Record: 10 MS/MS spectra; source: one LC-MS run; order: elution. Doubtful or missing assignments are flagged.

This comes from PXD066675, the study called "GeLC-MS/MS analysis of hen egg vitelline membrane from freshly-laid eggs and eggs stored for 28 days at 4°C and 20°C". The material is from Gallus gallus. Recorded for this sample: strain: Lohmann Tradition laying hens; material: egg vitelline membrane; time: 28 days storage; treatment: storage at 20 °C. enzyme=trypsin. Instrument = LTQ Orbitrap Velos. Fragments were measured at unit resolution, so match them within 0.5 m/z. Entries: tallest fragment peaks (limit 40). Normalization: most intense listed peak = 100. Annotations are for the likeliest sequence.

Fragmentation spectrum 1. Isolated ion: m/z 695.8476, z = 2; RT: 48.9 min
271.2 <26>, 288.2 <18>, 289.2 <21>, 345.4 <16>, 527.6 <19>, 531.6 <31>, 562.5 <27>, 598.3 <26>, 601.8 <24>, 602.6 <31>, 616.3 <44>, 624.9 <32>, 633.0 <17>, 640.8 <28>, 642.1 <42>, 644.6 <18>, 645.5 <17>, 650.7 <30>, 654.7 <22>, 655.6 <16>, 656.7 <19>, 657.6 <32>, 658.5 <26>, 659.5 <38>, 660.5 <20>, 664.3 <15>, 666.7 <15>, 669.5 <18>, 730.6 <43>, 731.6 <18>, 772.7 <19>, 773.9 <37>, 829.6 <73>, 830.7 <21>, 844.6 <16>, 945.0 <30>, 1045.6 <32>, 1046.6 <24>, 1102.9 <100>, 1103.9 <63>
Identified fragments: none
ID: no reliable match

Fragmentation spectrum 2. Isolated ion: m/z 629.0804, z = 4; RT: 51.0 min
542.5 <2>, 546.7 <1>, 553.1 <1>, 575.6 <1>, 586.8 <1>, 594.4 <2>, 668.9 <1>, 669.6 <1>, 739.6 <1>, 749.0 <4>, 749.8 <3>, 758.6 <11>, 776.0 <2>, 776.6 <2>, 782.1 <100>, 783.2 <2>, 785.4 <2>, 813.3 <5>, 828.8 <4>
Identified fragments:
749.0 → y(12)²⁺
542.5 → y(13)³⁺ +Q
782.1 → b(15)²⁺ or y(21)³⁺
ID: AVAGSHPVAVQC[+57.0215]QE[+57.0215]AQLVVTVHR (0.20) / AVAGSHPVAVQC[+57.0215]QEAQLVVTVH[+57.0215]R (0.10) / AVAGSH[+57.0215]PVAVQC[+57.0215]QEAQLVVTVHR (0.05)
The site of the modification is ambiguous.

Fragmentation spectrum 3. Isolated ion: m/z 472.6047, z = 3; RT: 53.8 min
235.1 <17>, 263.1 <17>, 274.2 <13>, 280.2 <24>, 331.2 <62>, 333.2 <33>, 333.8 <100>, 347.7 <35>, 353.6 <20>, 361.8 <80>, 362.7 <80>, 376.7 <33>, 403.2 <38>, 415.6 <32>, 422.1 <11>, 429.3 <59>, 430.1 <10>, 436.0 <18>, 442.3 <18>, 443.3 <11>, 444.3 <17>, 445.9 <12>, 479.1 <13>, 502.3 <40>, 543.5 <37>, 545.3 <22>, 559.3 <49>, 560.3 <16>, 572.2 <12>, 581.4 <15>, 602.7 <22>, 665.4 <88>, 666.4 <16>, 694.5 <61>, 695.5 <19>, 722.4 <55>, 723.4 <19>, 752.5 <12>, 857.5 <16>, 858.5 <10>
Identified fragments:
274.2 → y(2) +VR
559.3 → y(4) +VE[+57.0215]
280.2 → y(4)²⁺
722.4 → y(5) +Y
361.8 → y(5)²⁺
602.7 → y(9)²⁺
581.4 → b(5)
694.5 → b(6) +I
347.7 → b(6)²⁺
857.5 → b(7) +Y
429.3 → b(7)²⁺
479.1 → b(8)²⁺ +V
572.2 → b(9)²⁺ +E[+57.0215]
442.3 → y(3)-H2O
560.3 → y(4) M+1
695.5 → b(6) M+1
723.4 → y(5) M+1
858.5 → b(7) M+1
ID: VLRDPIYVE[+57.0215]VR (0.65)

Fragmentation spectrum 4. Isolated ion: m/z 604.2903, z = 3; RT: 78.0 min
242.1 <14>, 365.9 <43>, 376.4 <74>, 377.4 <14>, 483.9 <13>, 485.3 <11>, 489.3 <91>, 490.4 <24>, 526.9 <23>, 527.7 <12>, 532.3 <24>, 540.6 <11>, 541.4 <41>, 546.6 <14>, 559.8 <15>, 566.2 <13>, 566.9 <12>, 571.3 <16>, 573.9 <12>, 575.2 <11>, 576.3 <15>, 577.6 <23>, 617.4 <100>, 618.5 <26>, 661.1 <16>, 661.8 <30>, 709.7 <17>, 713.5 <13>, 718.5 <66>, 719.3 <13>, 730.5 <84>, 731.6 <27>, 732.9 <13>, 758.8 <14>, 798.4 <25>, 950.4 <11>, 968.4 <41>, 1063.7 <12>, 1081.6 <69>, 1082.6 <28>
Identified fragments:
376.4 → y(3) +NSR
489.3 → y(4) +I
617.4 → y(5) +Q
730.5 → y(6) +L
365.9 → y(6)²⁺
1063.7 → y(9) +YGI
798.4 → y(14)²⁺
576.3 → b(6)
968.4 → b(9) +D[+57.0215]YG
1081.6 → b(10) +I
541.4 → b(10)²⁺
661.8 → b(12)²⁺ +LQ
718.5 → b(13)²⁺ +I
713.5 → y(6)-NH3
950.4 → b(9)-H2O
709.7 → b(13)-H2O²⁺
532.3 → y(9)²⁺ or b(10)-H2O²⁺
377.4 → y(3) M+1
490.4 → y(4) M+1
731.6 → y(6) M+1
1082.6 → b(10) M+1
ID: NTDGSTD[+57.0215]YGILQINSR (0.80) / NTD[+57.0215]GSTDYGILQINSR (0.05)
The site of the modification is ambiguous.

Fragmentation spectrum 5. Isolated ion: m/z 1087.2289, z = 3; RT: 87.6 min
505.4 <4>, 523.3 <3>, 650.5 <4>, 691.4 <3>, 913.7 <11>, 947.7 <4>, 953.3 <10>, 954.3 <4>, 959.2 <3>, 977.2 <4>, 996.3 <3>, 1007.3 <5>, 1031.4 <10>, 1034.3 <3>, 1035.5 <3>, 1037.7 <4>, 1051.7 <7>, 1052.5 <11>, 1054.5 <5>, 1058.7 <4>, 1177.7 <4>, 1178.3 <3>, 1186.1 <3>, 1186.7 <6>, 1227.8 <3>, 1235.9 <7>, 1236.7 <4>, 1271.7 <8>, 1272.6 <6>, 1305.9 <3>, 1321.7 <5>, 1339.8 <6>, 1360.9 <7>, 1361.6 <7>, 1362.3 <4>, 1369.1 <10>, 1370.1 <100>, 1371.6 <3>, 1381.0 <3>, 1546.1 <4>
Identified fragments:
650.5 → y(6)
913.7 → y(16)²⁺
1186.1 → y(20)²⁺
1235.9 → y(21)²⁺ +V
1369.1 → y(24)²⁺ +PVA
523.3 → b(6)
1305.9 → b(24)²⁺
1362.3 → b(25)²⁺ +L
505.4 → b(6)-H2O
691.4 → a(8)
953.3 → y(25)-NH3³⁺ or y(25)-H2O³⁺
ID: AVAGSHPVAVQC[+57.0215]QEAQLVVTVH[+57.0215]RDLFGTGR (0.15) / AVAGSHPVAVQC[+57.0215]QEAQLVVTVHRD[+57.0215]LFGTGR (0.10) / AVAGSHPVAVQC[+57.0215]QE[+57.0215]AQLVVTVHRDLFGTGR (0.05)
The site of the modification is ambiguous.

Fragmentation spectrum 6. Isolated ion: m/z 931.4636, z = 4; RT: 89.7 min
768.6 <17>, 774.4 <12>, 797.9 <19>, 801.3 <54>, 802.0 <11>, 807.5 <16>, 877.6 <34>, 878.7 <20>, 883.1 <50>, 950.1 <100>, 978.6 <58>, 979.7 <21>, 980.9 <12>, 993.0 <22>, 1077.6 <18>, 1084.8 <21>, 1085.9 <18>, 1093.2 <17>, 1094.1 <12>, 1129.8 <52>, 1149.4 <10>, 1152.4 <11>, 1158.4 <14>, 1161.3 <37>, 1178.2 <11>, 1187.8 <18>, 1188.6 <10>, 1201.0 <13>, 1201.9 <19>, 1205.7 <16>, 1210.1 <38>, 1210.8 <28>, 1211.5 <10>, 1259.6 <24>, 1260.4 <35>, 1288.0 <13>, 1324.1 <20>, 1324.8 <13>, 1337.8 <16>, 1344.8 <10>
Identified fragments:
877.6 → y(7)
978.6 → y(8) +T
1077.6 → y(9) +V
1205.7 → y(10) +Q
1210.1 → b(23)²⁺
1259.6 → b(24)²⁺ +V
1324.1 → b(25)²⁺ +Q
883.1 → b(25)³⁺
1187.8 → y(10)-H2O
774.4 → b(22)³⁺ or y(14)²⁺
878.7 → y(7) M+1
979.7 → y(8) M+1
1188.6 → y(10)-H2O M+1
ID: HSSLNAAHNTVTFAAGLH[+57.0215]EC[+57.0215]GSVVQVTPDTLIYR (0.10) / HSSLNAAH[+57.0215]NTVTFAAGLHEC[+57.0215]GSVVQVTPDTLIYR (0.10) / H[+57.0215]SSLNAAHNTVTFAAGLHEC[+57.0215]GSVVQVTPDTLIYR (0.10) / HSSLNAAHNTVTFAAGLHE[+57.0215]C[+57.0215]GSVVQVTPDTLIYR (0.05)
The site of the modification is ambiguous.

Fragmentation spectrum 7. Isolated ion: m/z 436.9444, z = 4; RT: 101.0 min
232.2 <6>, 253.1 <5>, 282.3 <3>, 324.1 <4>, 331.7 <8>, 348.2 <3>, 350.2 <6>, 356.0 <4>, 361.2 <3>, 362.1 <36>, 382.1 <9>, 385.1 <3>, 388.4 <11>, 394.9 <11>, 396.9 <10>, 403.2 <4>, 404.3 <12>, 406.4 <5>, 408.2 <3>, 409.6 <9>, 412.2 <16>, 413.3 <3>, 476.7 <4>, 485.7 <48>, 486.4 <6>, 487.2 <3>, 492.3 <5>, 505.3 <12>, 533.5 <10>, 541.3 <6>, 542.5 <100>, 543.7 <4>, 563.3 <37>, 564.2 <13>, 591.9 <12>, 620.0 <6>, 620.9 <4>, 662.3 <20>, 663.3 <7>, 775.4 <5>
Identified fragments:
232.2 → y(2) +GR
505.3 → y(4) +SW
485.7 → y(9)²⁺
542.5 → y(10)²⁺ +L
591.9 → y(11)²⁺ +V
492.3 → b(4)
563.3 → b(5) +A
662.3 → b(6) +V
775.4 → b(7) +L
388.4 → b(7)²⁺
533.5 → y(10)-H2O²⁺
564.2 → b(5) M+1
663.3 → b(6) M+1
ID: C[+57.0215]SDEAVLVGDGLSWGR with an aluminium ion in place of three protons (+23.958 Da); the site is not settled (0.40)

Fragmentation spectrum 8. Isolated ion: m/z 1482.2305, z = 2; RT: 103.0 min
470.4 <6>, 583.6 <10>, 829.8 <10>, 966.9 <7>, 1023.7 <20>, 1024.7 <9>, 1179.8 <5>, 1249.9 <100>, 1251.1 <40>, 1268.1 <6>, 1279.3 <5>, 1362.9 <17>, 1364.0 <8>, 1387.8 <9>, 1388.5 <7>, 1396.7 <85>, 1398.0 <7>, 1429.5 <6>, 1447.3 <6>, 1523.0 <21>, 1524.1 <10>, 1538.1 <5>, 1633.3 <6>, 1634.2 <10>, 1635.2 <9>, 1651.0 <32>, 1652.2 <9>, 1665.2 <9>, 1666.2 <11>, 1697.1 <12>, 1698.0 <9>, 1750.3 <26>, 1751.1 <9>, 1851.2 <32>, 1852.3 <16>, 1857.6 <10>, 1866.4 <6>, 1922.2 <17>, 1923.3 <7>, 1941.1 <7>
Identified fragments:
470.4 → y(4)
583.6 → y(5) +L
829.8 → y(7) +FV
966.9 → y(8) +H
1023.7 → y(9) +G
1249.9 → y(11) +PE
1362.9 → y(12) +L
1523.0 → y(13) +C[+57.0215]
1651.0 → y(14) +Q
1750.3 → y(15) +V
1851.2 → y(16) +T
1922.2 → y(17) +A
1396.7 → y(24)²⁺
1941.1 → b(17)
1024.7 → y(9) M+1
1251.1 → y(11) M+1
1364.0 → y(12) M+1
1524.1 → y(13) M+1
1751.1 → y(15) M+1
1852.3 → y(16) M+1
1923.3 → y(17) M+1
ID: ATPC[+71.0371]YYGNTATVQC[+57.0215]LPEGHFVLVVPR (0.65)

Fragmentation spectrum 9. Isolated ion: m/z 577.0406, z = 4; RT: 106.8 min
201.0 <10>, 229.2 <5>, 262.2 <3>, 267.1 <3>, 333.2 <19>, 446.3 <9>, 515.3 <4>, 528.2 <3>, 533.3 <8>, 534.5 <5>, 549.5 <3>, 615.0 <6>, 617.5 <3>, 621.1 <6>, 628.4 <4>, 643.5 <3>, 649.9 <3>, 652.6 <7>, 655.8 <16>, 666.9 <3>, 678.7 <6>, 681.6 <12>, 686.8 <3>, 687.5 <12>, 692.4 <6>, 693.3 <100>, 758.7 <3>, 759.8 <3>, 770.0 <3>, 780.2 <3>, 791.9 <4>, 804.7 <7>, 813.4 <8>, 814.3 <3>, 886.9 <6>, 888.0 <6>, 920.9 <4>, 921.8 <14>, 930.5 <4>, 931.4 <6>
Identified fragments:
262.2 → y(2) +SR
333.2 → y(3) +A
446.3 → y(4) +L
533.3 → y(5) +S
267.1 → y(5)²⁺
655.8 → y(17)³⁺
693.3 → y(18)³⁺ +L
229.2 → b(2) +DI
770.0 → b(13)²⁺
813.4 → b(14)²⁺ +S
886.9 → b(15)²⁺ +F
681.6 → y(12)-H2O²⁺
201.0 → a(2)
921.8 → b(16)-H2O²⁺ or b(16)-NH3²⁺
ID: DILNQITKPNDVYSFSLASR and an aluminium ion in place of three protons (+23.958 Da), position not fixed by the fragments (0.90)

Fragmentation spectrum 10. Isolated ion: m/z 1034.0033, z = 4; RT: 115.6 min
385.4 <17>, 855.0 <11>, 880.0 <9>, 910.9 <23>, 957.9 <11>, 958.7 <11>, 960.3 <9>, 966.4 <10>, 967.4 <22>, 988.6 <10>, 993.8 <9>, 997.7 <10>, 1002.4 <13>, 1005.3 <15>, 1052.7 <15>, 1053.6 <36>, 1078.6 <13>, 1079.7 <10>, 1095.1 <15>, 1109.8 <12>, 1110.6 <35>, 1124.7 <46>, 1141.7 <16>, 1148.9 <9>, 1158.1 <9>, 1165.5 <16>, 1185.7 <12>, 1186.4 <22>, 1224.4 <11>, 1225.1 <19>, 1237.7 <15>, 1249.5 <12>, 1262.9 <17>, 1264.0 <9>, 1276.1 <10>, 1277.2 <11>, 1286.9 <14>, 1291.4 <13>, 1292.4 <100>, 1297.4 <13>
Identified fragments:
385.4 → y(3) +PLR
1052.7 → y(9)
1053.6 → y(19)²⁺
1276.1 → y(23)²⁺
966.4 → y(26)³⁺ +PFT
1095.1 → y(29)³⁺ +TER
1186.4 → y(31)³⁺ +WS
1237.7 → b(10)
ID: LM[+15.9949]SDDWSTERPFTGFQLGDILN[+0.9840]IQAEVSTENHVPLR (0.40) / LM[+15.9949]SDDWSTERPFTGFQLGDILNIQ[+0.9840]AEVSTENHVPLR (0.20) / LM[+15.9949]SDDWSTERPFTGFQLGDILNIQAEVSTEN[+0.9840]HVPLR (0.20)
The site of the modification is ambiguous.